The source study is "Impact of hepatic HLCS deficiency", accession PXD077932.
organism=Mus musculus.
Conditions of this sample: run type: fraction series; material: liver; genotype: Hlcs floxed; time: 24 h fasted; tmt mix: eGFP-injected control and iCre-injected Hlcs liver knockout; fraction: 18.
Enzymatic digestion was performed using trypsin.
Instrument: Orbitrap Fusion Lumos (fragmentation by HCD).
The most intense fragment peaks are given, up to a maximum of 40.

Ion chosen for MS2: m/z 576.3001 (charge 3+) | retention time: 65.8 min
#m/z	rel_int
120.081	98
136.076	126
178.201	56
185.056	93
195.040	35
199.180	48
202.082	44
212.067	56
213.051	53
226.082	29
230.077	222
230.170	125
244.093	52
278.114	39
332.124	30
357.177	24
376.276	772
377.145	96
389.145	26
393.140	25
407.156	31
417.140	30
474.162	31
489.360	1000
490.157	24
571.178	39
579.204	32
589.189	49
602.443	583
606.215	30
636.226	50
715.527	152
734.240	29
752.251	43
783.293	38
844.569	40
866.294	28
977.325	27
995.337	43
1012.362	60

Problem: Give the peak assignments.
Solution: 489.36 = y2; 376.28 = y1; 602.44 = y3; 230.08 = b2; 715.53 = y4; 136.08 = imm(Y); 230.17 = whole tag; 120.08 = imm(F); 377.15 = b3; 1012.36 = b9; 212.07 = b2-H2O; 213.05 = b2-NH3; 244.09 = NE internal; 589.19 = b6-NH3; 202.08 = a2; 752.25 = b7-NH3; 995.34 = b9-NH3; 844.57 = y5; 278.11 = YN internal; 407.16 = YNE internal; 474.16 = b5-NH3; 606.22 = b6; 417.14 = b4-NH3; 226.08 = NE-H2O internal; 866.29 = b8-NH3; 389.15 = YNE-H2O internal; 393.14 = DYN internal; 357.18 = NEL internal

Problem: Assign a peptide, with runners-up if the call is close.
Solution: DNFGGDYNELLLK(tmt)
Estimated probability: 0.99

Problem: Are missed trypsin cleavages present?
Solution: No.

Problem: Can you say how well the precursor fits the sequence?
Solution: The mass error is +0.5 ppm, as the calculated m/z is 576.2998.

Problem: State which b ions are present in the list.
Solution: b2, b3, b6 and b9.